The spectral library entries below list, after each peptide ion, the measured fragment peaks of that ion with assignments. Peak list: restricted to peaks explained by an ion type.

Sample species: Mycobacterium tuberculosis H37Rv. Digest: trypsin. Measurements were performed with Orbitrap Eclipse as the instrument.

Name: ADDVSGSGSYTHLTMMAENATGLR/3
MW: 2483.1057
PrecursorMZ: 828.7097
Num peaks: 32
136.08 13 imm Y
159.08 8 a2+
175.12 13 y1+
187.07 19 b2+
187.11 25 int(VS)
284.09 6 b3-H2O+
302.10 98 b3+
345.22 7 y3+
373.17 29 a4+
401.17 10 b4+
446.27 8 y4+
488.20 8 b5+
517.31 7 y5+
631.35 13 y6+
722.85 11 y13++
760.39 19 y7+
831.43 29 y8+
854.92 9 y15++
926.94 14 y17++
962.47 31 y9+
970.46 10 y18++
998.97 38 y19++
999.47 52 y19++ isotope
1033.47 21 y20-H2O++
1042.48 100 y20++
1092.01 8 y21++
1092.52 13 y21++ isotope
1093.52 31 y10+
1149.54 7 y22++
1194.56 54 y11+
1307.64 28 y12+
1444.70 12 y13+
Confidence: 0.99

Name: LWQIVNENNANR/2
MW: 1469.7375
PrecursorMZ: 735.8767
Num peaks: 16
159.09 20 imm W
175.12 31 y1+
272.18 29 a2+
300.17 56 b2+
428.23 48 b3+
474.25 8 y4+
541.31 8 b4+
577.29 17 y10-H2O++
588.29 23 y5+
717.32 21 y6+
814.35 12 y7-NH3+
831.37 83 y7+
930.44 100 y8+
1043.52 83 y9+
1154.56 24 y10-NH3+
1171.58 67 y10+
Confidence: 0.99

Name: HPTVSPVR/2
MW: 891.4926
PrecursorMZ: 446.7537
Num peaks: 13
110.07 73 imm H
158.09 15 y1-NH3+
175.12 76 y1+
235.12 80 b2+
354.22 22 y3-NH3+
378.22 12 y7++
437.75 22 prec-H2O++
458.28 12 y4+
557.34 20 y5+
640.38 31 y6-H2O+
658.39 47 y6+
737.43 15 y7-H2O+
755.44 100 y7+
Confidence: 0.99